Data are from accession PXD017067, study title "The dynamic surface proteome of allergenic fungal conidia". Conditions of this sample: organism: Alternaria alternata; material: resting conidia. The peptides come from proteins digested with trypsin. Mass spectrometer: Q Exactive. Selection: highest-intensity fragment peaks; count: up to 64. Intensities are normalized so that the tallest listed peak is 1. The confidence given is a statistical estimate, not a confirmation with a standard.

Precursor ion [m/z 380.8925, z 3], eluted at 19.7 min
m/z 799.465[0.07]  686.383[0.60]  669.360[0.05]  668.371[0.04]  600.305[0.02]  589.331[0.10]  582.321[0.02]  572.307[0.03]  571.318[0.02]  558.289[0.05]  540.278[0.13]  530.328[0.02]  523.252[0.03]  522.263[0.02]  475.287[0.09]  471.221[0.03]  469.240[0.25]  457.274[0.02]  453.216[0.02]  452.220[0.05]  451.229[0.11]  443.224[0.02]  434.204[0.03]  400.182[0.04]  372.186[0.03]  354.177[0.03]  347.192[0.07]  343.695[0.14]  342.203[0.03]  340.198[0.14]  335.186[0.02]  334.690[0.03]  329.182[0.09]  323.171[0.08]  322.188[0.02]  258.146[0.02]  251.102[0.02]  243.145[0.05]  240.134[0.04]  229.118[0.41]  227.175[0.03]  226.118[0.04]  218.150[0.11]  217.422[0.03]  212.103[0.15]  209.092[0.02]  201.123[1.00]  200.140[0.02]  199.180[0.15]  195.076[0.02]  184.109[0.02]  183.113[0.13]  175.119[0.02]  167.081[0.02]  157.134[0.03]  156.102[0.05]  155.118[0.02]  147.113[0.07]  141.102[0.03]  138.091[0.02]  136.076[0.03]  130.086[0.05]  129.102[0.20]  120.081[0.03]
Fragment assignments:
* 147.113 = y1 +K
* 218.150 = y2 +A
* 347.192 = y3 +E
* 475.287 = y4 +K
* 589.331 = y5 +N
* 686.383 = y6 +P
* 343.695 = y6^2
* 799.465 = y7 +I
* 229.118 = b2 +ID
* 342.203 = b3 +I
* 129.102 = y1-18
* 130.086 = y1-17
* 200.140 = y2-18
* 329.182 = y3-18
* 457.274 = y4-18
* 571.318 = y5-18
* 572.307 = y5-17
* 668.371 = y6-18
* 669.360 = y6-17
* 334.690 = y6-18^2
* 201.123 = a2
* 184.109 = PN-28 internal
* 199.180 = II-28 internal
* 212.103 = PN internal
* 227.175 = II internal
* 240.134 = KE-18 internal
* 243.145 = NK internal
* 258.146 = KE internal
* 340.198 = PNK internal
* 354.177 = NKE-18 internal
* 372.186 = NKE internal
* 443.224 = NKEA internal
* 469.240 = PNKE internal
* 540.278 = PNKEA internal
Top candidate: IDIIPNKEAK
Assignment confidence: 0.99
Elemental formula: C51H89N13O16
Calculated monoisotopic mass: 1139.6550 Da
Error: +0.6 ppm
Explained intensity: 80%
Measured neutral mass: 1139.656 Da
Order not fixed by the main ion series: I1-D2